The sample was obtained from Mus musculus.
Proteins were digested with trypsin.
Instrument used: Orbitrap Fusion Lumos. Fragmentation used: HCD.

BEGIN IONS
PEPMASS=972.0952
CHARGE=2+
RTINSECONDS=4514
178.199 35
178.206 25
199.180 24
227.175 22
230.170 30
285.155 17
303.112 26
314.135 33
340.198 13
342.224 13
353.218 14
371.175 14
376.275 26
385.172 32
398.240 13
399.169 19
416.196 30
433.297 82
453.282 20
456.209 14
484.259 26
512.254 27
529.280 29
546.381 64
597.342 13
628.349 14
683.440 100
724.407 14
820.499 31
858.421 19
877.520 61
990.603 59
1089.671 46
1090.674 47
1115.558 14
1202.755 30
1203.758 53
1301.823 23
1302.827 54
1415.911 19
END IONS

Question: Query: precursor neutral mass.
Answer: First m/z − 1.00728, then × 2: 1942.176 Da.

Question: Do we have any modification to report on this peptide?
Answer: Modified: yes (a TMT 6/10/11-plex tag on K16).

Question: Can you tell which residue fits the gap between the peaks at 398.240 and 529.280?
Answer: gap=131.040; residue=methionine (M); residue mass=131.040

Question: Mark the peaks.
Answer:
y4 683.440
y2 433.297
y3 546.381
y6 877.520
y7 990.603
y8 isotope 1090.674
y8 1089.671
y5 820.499
cleaved tag 230.170
int. LGNM 416.196
y9 1202.755
b5 529.280
b5-NH3 512.254
int. GNM 303.112
y1 376.275
a2 199.180
y10 1301.823
b2 227.175
int. LGN 285.155
b7-NH3 724.407
b4 398.240

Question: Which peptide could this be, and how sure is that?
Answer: LLGNMIVIVLGHHLGK(+229.16) [99%]

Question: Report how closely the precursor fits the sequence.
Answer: +0.3 ppm, based on a calculated m/z of 972.0949.